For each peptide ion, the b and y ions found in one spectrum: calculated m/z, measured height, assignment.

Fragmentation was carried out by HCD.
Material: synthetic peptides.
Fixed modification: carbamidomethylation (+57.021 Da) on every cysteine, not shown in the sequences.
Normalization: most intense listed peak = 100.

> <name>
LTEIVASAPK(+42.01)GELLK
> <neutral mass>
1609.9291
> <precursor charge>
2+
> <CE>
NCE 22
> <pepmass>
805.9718
| mz | int | ion |
| ----- | ----- | ----- |
| 147.113 | 10 | y1 |
| 215.139 | 6 | b2 |
| 260.197 | 7 | y2 |
| 344.182 | 31 | b3 |
| 373.281 | 8 | y3 |
| 457.266 | 33 | b4 |
| 556.334 | 30 | b5 |
| 559.345 | 8 | y5 |
| 627.371 | 21 | b6 |
| 698.906 | 9 | y13++ |
| 714.403 | 9 | b7 |
| 749.430 | 4 | y14++ |
| 785.440 | 21 | b8 |
| 826.503 | 100 | y7 |
| 897.540 | 38 | y8 |
| 984.572 | 71 | y9 |
| 1052.599 | 4 | b10 |
| 1055.609 | 92 | y10 |
| 1154.678 | 54 | y11 |
| 1238.663 | 4 | b12 |
| 1267.762 | 11 | y12 |
| 1351.747 | 4 | b13 |
| 1396.805 | 4 | y13 |
| 1464.831 | 2 | b14 |
END

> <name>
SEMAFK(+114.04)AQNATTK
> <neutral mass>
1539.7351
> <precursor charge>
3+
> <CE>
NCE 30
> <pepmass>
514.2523
| mz | int | ion |
| ----- | ----- | ----- |
| 147.113 | 16 | y1 |
| 217.082 | 100 | b2 |
| 248.160 | 15 | y2 |
| 348.122 | 16 | b3 |
| 349.208 | 17 | y3 |
| 419.159 | 10 | b4 |
| 420.245 | 15 | y4 |
| 488.265 | 33 | y8++ |
| 534.288 | 36 | y5 |
| 561.799 | 65 | y9++ |
| 566.228 | 3 | b5 |
| 597.317 | 29 | y10++ |
| 662.347 | 36 | y6 |
| 662.838 | 38 | y11++ |
| 727.359 | 3 | y12++ |
| 733.384 | 86 | y7 |
| 808.366 | 2 | b6 |
| 975.522 | 20 | y8 |
| 1122.590 | 6 | y9 |
| 1193.627 | 3 | y10 |
END

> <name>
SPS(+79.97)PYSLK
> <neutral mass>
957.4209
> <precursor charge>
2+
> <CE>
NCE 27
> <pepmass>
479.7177
| mz | int | ion |
| ----- | ----- | ----- |
| 147.113 | 24 | y1 |
| 185.092 | 45 | b2 |
| 260.197 | 7 | y2 |
| 304.176 | 7 | y5++ |
| 347.229 | 12 | y3 |
| 352.090 | 5 | b3 |
| 436.202 | 100 | y7++ |
| 510.292 | 8 | y4 |
| 607.345 | 47 | y5 |
| 612.207 | 3 | b5 |
| 774.343 | 11 | y6 |
| 871.396 | 4 | y7 |
END